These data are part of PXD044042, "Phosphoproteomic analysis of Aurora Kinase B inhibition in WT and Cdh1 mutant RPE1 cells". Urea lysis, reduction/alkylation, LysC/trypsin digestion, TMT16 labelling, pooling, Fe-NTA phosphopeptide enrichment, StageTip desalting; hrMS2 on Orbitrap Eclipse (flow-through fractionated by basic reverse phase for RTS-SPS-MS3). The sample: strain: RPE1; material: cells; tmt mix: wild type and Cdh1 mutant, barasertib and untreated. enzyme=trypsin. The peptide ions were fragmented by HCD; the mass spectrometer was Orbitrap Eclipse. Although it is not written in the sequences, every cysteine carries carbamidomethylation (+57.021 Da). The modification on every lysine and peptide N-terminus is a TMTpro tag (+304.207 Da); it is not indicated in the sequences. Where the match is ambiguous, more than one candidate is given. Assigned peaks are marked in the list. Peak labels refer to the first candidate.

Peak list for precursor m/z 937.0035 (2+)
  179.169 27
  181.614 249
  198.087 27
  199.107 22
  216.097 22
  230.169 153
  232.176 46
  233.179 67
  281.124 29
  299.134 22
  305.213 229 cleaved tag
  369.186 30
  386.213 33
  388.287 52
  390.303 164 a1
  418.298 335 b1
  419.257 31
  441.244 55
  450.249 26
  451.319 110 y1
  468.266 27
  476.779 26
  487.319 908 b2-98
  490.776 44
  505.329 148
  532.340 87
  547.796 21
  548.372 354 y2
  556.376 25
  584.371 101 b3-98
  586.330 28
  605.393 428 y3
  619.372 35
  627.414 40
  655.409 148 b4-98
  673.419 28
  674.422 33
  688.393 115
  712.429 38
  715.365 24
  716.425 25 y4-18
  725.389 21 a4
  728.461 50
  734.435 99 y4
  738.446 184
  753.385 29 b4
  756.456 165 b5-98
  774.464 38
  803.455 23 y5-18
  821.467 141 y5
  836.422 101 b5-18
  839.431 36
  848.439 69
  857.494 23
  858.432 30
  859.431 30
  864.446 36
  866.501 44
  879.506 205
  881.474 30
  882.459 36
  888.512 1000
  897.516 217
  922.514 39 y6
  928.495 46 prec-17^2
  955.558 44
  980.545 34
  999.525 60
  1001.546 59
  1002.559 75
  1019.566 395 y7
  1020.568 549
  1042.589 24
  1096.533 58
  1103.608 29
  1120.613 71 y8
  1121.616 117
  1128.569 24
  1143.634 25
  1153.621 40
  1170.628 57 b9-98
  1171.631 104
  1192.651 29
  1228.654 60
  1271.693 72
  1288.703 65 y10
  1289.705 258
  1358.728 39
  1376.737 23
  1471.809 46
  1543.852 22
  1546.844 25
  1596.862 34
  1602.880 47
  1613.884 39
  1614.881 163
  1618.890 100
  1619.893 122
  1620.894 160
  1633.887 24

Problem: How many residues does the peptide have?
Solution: Residues: 12.

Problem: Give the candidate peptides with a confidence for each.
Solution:
1. LS(+79.97)PATPTSEGPK	very strong, 99%

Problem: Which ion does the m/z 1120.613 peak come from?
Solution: The peak at m/z 1120.613 is the ion y8, which here means the last 8 residues (TPTSEGPK), charge 1+.

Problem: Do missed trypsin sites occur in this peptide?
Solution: No missed sites.

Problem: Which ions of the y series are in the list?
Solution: y1, y2, y3, y4, y5, y6, y7, y8 and y10.